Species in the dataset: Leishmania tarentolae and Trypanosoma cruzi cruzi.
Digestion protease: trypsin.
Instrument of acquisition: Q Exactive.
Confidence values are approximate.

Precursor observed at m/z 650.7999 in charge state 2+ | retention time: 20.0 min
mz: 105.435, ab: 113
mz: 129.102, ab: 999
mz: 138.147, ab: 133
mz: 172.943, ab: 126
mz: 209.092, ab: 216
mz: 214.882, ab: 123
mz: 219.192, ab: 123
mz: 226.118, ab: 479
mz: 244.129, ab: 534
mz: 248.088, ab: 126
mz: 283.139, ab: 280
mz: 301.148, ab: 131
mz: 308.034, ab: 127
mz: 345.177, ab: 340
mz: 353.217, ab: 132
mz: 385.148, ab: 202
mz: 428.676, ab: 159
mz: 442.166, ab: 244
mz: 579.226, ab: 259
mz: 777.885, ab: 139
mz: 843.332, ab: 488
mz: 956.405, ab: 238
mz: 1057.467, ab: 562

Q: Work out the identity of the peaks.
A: 248.088 y2; 385.148 y3; 442.166 y4; 579.226 y5; 843.332 y7; 1057.467 y9; 244.129 b2; 345.177 b3; 226.118 b2-H2O

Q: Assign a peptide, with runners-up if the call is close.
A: {"DKTLYTHGHND": 0.99}

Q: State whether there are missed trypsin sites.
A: Yes, 1; the enzyme did not cut after K2.

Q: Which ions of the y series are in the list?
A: y2, y3, y4, y5, y7 and y9.